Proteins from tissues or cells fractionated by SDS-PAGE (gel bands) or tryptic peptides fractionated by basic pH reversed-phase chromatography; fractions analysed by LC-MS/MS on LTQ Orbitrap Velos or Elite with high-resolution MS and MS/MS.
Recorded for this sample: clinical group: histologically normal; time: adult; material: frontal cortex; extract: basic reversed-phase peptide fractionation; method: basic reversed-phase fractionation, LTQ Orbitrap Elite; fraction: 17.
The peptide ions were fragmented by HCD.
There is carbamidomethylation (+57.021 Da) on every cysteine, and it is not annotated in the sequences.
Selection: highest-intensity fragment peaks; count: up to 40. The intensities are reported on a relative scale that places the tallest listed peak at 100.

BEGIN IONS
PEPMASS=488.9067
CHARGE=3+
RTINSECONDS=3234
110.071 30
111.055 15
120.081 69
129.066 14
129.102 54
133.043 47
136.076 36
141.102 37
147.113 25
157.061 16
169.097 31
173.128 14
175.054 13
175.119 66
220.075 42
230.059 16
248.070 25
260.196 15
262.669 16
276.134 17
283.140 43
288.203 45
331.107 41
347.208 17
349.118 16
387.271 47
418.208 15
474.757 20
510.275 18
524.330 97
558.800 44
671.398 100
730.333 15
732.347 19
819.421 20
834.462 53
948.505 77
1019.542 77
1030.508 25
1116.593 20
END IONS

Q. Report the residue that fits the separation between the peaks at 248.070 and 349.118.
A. The gap is 101.048, which matches threonine (T), residue mass 101.048.

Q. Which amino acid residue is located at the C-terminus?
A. Arginine, i.e. R.

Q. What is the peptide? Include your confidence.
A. CSTPANYFHVLR
Conf.: 0.99
Runners-up: none close

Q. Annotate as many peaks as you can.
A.
671.398 → y5
524.330 → y4
1019.542 → y8
948.505 → y7
120.081 → imm F
175.119 → y1
834.462 → y6
133.043 → a1
387.271 → y3
288.203 → y2
558.800 → y9++
283.140 → int PAN
220.075 → a2
331.107 → b3-H2O
141.102 → int PA-CO
136.076 → imm Y
169.097 → int PA
110.071 → imm H
248.070 → b2
1116.593 → y9
474.757 → y7++
510.275 → y8++
349.118 → b3
262.669 → y4++
230.059 → b2-H2O
730.333 → int PANYFH